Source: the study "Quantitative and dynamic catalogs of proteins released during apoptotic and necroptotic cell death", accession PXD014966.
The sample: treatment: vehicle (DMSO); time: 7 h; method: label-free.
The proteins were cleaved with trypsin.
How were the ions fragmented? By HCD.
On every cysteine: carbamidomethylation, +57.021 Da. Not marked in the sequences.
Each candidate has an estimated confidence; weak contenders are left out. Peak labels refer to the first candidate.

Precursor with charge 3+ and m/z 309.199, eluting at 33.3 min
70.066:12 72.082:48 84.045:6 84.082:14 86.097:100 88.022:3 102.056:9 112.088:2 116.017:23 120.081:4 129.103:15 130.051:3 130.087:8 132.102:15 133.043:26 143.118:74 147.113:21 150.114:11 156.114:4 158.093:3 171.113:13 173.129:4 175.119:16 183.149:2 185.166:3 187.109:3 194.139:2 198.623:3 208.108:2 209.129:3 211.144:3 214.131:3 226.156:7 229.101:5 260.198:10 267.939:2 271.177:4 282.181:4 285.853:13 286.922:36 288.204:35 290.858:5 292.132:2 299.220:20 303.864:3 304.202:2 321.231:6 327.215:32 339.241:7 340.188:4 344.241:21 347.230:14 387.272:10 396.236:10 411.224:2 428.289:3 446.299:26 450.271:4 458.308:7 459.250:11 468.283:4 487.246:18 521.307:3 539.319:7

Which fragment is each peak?
175.119 -> y1; 288.204 -> y2; 387.272 -> y3; 194.139 -> y3 2+; 458.308 -> y4; 226.156 -> b2; 339.241 -> b3; 468.283 -> b4; 539.319 -> b5; 158.093 -> y1-NH3; 271.177 -> y2-NH3; 209.129 -> b2-NH3; 321.231 -> b3-H2O; 450.271 -> b4-H2O; 521.307 -> b5-H2O; 340.188 -> int(PLE); 411.224 -> int(PLEA); 70.066 -> immonium P; 72.082 -> immonium V; 84.045 -> immonium E-H2O; 84.082 -> immonium K-NH3; 86.097 -> immonium L/I; 102.056 -> immonium E; 112.088 -> immonium R-NH3

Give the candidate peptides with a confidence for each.
KPLEAVLR
Assignment confidence: 99%